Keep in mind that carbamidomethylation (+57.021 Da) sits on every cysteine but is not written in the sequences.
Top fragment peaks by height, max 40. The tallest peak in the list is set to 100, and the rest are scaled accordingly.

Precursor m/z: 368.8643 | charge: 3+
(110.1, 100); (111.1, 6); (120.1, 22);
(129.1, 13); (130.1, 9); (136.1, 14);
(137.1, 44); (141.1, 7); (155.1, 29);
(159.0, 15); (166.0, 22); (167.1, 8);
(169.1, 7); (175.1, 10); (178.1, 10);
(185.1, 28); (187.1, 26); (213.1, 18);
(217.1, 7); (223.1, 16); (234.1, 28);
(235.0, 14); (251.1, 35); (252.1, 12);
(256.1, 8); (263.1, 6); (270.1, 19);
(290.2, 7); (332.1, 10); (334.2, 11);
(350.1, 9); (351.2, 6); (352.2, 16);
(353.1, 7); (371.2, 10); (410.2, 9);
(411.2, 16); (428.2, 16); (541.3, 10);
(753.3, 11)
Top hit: TLHPDLGTDK(+8)
Assignment confidence: very high, 99%
Close rivals: nothing close
Mods: a heavy SILAC label on K10; Molecular formula: C41[13C]6H77N11[15N]2O17; Calculated mass: 1103.5702 Da; Precursor error: +0.8 ppm; Matched intensity: 46%; Bonds covered: 6 of 9; Source protein: L-lactate dehydrogenase A chain (LDHA, P00338); Position in protein: 213-222; Taxon: Homo sapiens; Measured neutral mass: 1103.571 Da
Fragment ions: 110.1 [Imm-H], 137.1 [y1-H2O+], 155.1 [y1+], 187.1 [a2+], 270.1 [y2+], 334.2 [b3-H2O+], 352.2 [b3+], 371.2 [y3+], 411.2 [y4-NH3+], 428.2 [y4+], 541.3 [y5+], 753.3 [y7+]

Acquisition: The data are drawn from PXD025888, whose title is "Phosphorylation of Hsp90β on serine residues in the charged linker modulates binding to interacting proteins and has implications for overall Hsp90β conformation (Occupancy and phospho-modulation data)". Source organism: Homo sapiens. Instrument = Orbitrap Fusion. Low-resolution MS/MS; allow 0.5 m/z on fragment masses.